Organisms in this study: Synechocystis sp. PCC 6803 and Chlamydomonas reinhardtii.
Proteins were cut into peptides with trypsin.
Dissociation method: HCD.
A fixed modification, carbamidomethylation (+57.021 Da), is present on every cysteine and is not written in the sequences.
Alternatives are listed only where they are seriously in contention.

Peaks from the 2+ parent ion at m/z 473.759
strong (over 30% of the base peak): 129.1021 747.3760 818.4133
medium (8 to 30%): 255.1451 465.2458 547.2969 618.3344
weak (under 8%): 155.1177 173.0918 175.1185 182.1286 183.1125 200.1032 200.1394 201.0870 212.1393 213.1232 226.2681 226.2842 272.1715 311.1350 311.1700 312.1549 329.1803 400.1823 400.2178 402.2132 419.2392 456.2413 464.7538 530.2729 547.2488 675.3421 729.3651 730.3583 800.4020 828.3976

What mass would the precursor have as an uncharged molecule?
The m/z less the proton mass (1.00728), all multiplied by 2, is 945.503 Da.

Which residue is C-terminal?
Arginine, R.

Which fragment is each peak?
175.1185 y1 +R, 272.1715 y2 +P, 419.2392 y3 +F, 547.2969 y4 +Q, 618.3344 y5 +A, 747.3760 y6 +E, 818.4133 y7 +A, 200.1394 b2 +KA, 329.1803 b3 +E, 400.2178 b4 +A, 675.3421 b6 +QF, 255.1451 y2-NH3, 402.2132 y3-NH3, 530.2729 y4-NH3, 729.3651 y6-H2O, 800.4020 y7-H2O, 182.1286 b2-H2O, 183.1125 b2-NH3, 311.1700 b3-H2O, 312.1549 b3-NH3, 464.7538 p-H2O 2+, 465.2458 p-NH3 2+, 173.0918 AE-CO internal, 200.1032 AQ internal, 201.0870 AE internal, 400.1823 AEAQ internal

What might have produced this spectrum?
KAEAQFPR
Probability correct: 99%